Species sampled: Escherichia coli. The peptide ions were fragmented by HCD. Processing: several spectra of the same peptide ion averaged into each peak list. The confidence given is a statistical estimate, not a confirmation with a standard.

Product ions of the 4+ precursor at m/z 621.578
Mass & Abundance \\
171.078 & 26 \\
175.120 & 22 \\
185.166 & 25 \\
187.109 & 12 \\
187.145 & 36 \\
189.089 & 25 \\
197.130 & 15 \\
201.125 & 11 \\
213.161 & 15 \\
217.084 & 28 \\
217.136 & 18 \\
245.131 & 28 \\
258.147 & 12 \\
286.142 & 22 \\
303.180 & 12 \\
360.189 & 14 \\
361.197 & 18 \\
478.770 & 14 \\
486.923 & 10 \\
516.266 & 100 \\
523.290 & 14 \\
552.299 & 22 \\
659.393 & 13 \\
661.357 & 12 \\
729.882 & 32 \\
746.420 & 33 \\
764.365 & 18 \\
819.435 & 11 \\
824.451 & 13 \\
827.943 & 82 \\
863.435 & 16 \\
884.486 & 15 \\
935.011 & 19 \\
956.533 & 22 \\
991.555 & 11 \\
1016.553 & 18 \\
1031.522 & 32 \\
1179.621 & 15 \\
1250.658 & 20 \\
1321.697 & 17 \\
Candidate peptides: {"TDN(deam)GLLTIPVHAAYGNVSNEIKR": 0.99}
PTMs: deamidation on N3
Formula: C108H175N31O36
Theoretical neutral mass: 2482.2816 Da
Order not fixed by the main ion series: T1-D2, N3-L5, P9-V10, G15-V17, N19-K22
Peak assignments:
175.120  y1
187.109  int. VS
189.089  a2
197.130  int. PV
217.084  b2
286.142  int. N(deam)GL
486.923  y13 3+
552.299  y15 3+
659.393  y5
661.357  y12 2+
729.882  y13 2+
746.420  y6
819.435  y15-NH3 2+
827.943  y15 2+
884.486  y16 2+
935.011  y17 2+
991.555  y18 2+
1016.553  y9
1179.621  y10
1250.658  y11
1321.697  y12